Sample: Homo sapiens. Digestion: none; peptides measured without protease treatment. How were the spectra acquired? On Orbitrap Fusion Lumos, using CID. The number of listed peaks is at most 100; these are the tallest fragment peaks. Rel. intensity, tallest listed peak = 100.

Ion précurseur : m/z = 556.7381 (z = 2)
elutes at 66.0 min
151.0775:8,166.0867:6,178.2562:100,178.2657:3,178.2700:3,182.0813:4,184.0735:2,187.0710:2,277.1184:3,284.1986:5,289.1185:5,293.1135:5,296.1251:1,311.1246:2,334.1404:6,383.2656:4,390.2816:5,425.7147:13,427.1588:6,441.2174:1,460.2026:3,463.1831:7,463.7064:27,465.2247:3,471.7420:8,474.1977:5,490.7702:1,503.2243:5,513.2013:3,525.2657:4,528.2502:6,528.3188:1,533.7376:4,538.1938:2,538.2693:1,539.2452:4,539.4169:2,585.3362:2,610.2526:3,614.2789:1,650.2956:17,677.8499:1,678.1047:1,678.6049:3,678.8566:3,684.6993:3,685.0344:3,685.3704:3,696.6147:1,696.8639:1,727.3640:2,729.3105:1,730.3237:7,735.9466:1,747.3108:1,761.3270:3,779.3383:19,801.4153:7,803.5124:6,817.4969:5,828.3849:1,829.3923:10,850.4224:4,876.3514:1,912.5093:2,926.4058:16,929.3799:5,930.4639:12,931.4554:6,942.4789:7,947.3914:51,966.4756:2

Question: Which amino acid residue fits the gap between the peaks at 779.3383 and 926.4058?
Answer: Measured gap 147.0675 versus residue mass 147.0684: a match to phenylalanine (F).

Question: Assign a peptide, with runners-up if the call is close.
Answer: DAFEFHEAF (very high, 99%)

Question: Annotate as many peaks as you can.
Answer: 166.0867 is y1+; 187.0710 is b2+; 334.1404 is b3+; 463.1831 is b4+; 463.7064 is y7++; 474.1977 is b8++; 503.2243 is y4+; 610.2526 is b5+; 650.2956 is y5+; 747.3108 is b6+; 761.3270 is y6-H2O+; 779.3383 is y6+; 876.3514 is b7+; 926.4058 is y7+; 929.3799 is b8-H2O+; 947.3914 is b8+

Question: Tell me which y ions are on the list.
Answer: y1, y4, y5, y6 and y7.

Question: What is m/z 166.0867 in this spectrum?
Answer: It is y1+ at m/z 166.0867: the last residue (F), charge 1+.